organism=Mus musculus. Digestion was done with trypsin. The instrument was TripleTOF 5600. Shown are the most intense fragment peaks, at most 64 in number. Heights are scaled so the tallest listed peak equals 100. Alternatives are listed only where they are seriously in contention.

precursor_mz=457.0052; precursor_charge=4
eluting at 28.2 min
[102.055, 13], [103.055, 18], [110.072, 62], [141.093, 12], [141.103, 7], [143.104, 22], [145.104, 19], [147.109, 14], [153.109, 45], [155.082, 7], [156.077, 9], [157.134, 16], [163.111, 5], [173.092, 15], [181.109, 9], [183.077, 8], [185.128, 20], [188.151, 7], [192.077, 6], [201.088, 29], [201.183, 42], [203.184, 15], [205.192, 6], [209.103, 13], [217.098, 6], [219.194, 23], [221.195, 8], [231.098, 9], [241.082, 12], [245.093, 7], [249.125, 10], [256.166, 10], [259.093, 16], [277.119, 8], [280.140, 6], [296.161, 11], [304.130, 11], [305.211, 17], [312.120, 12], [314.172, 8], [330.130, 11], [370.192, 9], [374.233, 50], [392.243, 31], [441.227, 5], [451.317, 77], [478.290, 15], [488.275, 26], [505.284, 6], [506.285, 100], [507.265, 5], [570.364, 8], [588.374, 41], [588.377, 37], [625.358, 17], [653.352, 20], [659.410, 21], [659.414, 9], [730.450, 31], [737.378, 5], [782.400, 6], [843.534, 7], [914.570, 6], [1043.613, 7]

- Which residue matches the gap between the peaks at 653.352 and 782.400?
  Taking the difference yields 129.048, in agreement with glutamate (E), residue mass 129.043.

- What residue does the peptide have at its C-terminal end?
  K (lysine).

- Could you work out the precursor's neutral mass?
  It comes to 1823.992 Da, via (m/z − 1.00728) × 4.

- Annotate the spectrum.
  E immonium 102.055
H immonium 110.072
internal-ALA 256.166
internal-AAH 280.140
internal-EAL-H2O 296.161
whole tag 305.211
internal-EEA-H2O 312.120
internal-EAL 314.172
internal-EEA 330.130
b1+ 392.243
y1+ 451.317
a2+ 478.290
b2-H2O+ 488.275
b2+ 506.285
y2-H2O+ 570.364
y2+ 588.377
a3+ 625.358
b3+ 653.352
y3+ 659.414
y4+ 730.450
b4+ 782.400
y5+ 843.534
y6+ 914.570
y7+ 1043.613

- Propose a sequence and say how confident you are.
  (itraq8)-SNFEEALAAHK(itraq8), very high